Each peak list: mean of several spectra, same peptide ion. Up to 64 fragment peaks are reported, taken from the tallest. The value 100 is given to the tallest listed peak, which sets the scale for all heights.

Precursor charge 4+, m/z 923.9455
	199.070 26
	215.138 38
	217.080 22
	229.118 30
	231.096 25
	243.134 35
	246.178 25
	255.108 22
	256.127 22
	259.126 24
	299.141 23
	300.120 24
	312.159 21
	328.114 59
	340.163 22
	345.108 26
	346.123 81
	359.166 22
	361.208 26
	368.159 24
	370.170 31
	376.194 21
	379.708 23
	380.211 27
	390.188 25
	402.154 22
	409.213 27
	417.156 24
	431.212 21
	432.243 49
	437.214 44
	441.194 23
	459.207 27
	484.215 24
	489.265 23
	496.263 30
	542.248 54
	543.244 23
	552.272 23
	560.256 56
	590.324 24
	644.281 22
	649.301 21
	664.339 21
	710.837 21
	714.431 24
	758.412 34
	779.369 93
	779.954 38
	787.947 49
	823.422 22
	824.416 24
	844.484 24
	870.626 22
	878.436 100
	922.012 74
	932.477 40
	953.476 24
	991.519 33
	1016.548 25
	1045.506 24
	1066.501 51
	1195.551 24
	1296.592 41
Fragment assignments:
  346.123 b3
  328.114 b3-H2O
  560.256 b5
  542.248 b5-H2O
  1066.501 y9
  432.243 y4
  1296.592 y11
  370.170 int. PSNA
  459.207 b4
  361.208 y3
  199.070 b2-H2O
  246.178 y2
  368.159 int. FGY
  484.215 int. PSNAN
  1195.551 y10
  543.244 b5-H2O M+1
  441.194 b4-H2O
  217.080 b2
  823.422 y7
  431.212 a4
Likeliest peptide: ESELTPSNANILDGRYAVFGYVTENEDYLADVK, 90%
Theoretical neutral mass: 3691.7530 Da
Matched intensity: 34%
Bonds covered: 11 of 32
Order not fixed by the main ion series: E1-S2, P6-V22, N25-E26, D27-L29, V32-K33

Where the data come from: The sample was sourced from Zea mays. The spectra were recorded with CID fragmentation.